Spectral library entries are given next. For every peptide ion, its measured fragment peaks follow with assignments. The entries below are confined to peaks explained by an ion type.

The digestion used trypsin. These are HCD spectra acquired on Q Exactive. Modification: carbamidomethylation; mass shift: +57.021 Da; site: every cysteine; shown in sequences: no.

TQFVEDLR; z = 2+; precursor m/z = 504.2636
72.08	30	immonium V
74.06	96	a_1
84.05	21	immonium E-H2O
86.10	100	immonium L/I
101.07	7	immonium Q
102.06	5	immonium E
112.09	2	immonium R-NH3
120.08	38	immonium F
158.09	5	y_1-NH3
175.12	18	y_1
201.12	2	internal VE-CO
202.12	1	a_2
212.10	7	b_2-H2O
213.09	2	b_2-NH3
219.15	7	internal FV-CO
229.12	2	internal VE
230.11	39	b_2
247.14	2	internal FV
288.20	47	y_2
377.18	2	b_3
403.23	2	y_3
532.28	2	y_4
631.34	6	y_5
778.41	8	y_6
Conf.: secure, 99%

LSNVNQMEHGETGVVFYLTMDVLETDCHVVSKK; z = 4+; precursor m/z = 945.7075
275.21	27	y_2
297.16	55	b_3-H2O
298.14	24	b_3-NH3
301.15	26	internal SNV
315.17	77	b_3
346.14	30	internal MDV
348.12	79	internal TMD
362.24	100	y_3
386.24	44	a_4
410.21	30	internal VFY
414.23	30	b_4
461.21	33	internal LTMD
461.31	64	y_4
658.34	39	y_11²⁺
690.30	25	b_13-H2O²⁺
690.80	28	b_13-NH3²⁺
699.31	41	b_13²⁺
830.90	28	y_14²⁺
831.41	40	y_14²⁺+i
857.47	52	y_7
881.43	64	y_15²⁺
937.97	33	y_16²⁺
972.50	25	y_8
1019.50	49	y_17²⁺
1093.04	51	y_18²⁺
1142.58	24	y_19²⁺
1202.59	77	y_10
1315.67	67	y_11
1529.77	40	y_13
1761.85	26	y_15
Conf.: secure, 99%